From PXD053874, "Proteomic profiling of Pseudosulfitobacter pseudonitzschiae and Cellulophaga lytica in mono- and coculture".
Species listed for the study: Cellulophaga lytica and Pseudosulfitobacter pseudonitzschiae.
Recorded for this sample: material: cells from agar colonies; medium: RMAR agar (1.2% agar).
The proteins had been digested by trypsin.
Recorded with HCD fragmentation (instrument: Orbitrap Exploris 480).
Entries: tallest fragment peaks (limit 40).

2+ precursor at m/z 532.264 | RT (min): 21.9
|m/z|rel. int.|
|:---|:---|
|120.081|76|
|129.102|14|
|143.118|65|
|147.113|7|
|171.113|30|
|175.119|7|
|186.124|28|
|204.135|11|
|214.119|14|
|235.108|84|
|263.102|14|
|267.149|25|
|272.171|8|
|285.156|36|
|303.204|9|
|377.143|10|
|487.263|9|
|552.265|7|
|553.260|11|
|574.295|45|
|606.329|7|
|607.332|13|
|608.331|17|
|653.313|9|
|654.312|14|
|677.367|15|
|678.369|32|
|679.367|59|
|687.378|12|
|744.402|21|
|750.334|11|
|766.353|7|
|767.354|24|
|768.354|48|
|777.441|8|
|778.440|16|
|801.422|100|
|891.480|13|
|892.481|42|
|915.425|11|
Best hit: DFGGLSNTPR
Confidence in the match: 0.99
Modified residues: none | Molecular formula: C45H70N14O16 | Intensity explained: 39% | Bond coverage: 7 of 9 | Protein: Glucosamine-6-phosphate deaminase (Celly_2044, F0RDV5) | Species: Cellulophaga lytica | Measured neutral mass: 1062.513 Da | Residues the ladder does not order: D1-F2, N7-T8
Interpreted peaks: [(120.081, "imm. F"), (175.119, "y1"), (235.108, "a2"), (263.102, "b2"), (272.171, "y2"), (377.143, "b4"), (487.263, "y4"), (574.295, "y5"), (687.378, "y6"), (744.402, "y7"), (801.422, "y8")]